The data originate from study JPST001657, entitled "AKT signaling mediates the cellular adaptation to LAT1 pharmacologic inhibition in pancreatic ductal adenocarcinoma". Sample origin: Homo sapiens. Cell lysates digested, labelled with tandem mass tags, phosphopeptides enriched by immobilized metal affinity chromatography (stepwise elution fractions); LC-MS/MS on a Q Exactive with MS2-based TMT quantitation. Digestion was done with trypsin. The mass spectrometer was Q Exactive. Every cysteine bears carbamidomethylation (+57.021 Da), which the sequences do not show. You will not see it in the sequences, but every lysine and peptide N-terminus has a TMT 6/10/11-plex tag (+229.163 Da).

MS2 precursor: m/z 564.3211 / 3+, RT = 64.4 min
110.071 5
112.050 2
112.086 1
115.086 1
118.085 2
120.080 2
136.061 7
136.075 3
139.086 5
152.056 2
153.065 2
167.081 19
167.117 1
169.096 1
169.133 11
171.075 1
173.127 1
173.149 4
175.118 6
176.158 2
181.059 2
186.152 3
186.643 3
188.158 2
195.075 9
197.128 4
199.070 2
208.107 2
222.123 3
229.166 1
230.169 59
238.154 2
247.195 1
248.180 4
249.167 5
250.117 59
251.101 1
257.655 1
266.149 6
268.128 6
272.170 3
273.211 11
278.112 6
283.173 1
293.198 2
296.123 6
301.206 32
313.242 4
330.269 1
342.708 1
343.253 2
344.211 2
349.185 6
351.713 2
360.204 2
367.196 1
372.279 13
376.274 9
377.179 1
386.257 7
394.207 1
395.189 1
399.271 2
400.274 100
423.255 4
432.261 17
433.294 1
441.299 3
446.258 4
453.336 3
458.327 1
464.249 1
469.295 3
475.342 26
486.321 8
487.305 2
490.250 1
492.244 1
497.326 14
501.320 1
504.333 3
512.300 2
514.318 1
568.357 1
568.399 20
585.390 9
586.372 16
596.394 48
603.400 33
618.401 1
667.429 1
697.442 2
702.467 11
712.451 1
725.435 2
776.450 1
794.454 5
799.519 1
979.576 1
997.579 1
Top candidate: AVPVES[+79.9663]PVQKV
Chance of being right: 0.99
Other candidates: n/a
Modifications: phosphorylation on S6
Formula: C68[13C]8H130N15[15N]2O23P
Mass error: -3.4 ppm
Intensity explained: 59%
Backbone bonds with an ion: 10 of 10
Stretches of unproven order: none
Fragment assignments: 118.085 y1 +V, 475.342 y2 +K, 603.400 y3 +Q, 702.467 y4 +V, 799.519 y5 +P, 301.206 b1 +A, 400.274 b2 +V, 497.326 b3 +P, 596.394 b4 +V, 725.435 b5 +E, 585.390 y3-H2O, 586.372 y3-NH3, 997.579 y7-H3PO4, 794.454 b6-H3PO4, 273.211 a1, 372.279 a2, 568.399 a4, 697.442 a5, 169.133 VP-CO internal, 197.128 VP internal, 458.327 QK-CO internal, 486.321 QK internal, 230.169 tag ion